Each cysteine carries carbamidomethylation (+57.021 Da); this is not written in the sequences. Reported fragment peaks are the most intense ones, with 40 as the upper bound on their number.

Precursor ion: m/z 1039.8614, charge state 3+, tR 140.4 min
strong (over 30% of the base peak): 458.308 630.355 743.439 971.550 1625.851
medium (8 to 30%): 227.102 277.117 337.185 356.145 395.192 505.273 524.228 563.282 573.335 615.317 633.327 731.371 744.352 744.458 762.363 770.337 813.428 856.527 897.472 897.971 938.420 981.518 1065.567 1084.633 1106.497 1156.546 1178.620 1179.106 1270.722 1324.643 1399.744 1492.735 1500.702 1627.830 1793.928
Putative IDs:
  EFLAATEPEPAPAPAPEEWLDILGN[+0.9840]GLLR: 99%
PTMs: deamidation on N25
Theoretical neutral mass: 3116.5706 Da
Precursor error: -2.6 ppm
Share of listed intensity explained: 89%
Neutral mass: 3116.562 Da
Residues the ladder does not order: E1-F2, L3-T6, P8-E9, P10-A11, P12-A13, P14-A15, P16-E17, G26-R29
Fragment matches:
| m/z | ion |
|---|---|
| 227.10 | internal EP |
| 277.12 | b2 |
| 337.19 | internal PAPA |
| 356.15 | internal EPE |
| 395.19 | internal PEPA |
| 458.31 | y4 |
| 505.27 | internal PAPAPA |
| 563.28 | internal PEPAPA |
| 573.34 | y5 |
| 615.32 | b6-H2O |
| 630.36 | y6 |
| 633.33 | b6 |
| 743.44 | y7 |
| 744.35 | b7-H2O |
| 762.36 | b7 |
| 770.34 | internal PEEWLD |
| 813.43 | y14^2 |
| 856.53 | y8 |
| 897.47 | y16^2 |
| 897.97 | y16^2+i |
| 971.55 | y9 |
| 981.52 | y18^2 |
| 1065.57 | y20^2 |
| 1084.63 | y10 |
| 1156.55 | b11 |
| 1178.62 | y22^2 |
| 1270.72 | y11 |
| 1324.64 | b13 |
| 1399.74 | y12 |
| 1492.74 | b15 |
| 1625.85 | y14 |
| 1793.93 | y16 |

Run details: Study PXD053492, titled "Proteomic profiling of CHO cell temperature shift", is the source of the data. The specimen is from Cricetulus griseus. Experimental condition: strain: CHO-K1 (monoclonal antibody producing); material: cells; medium: SFM-II; treatment: temperature shift to 31 °C. Proteins were cut into peptides with trypsin. Data were collected with HCD fragmentation on Orbitrap Eclipse.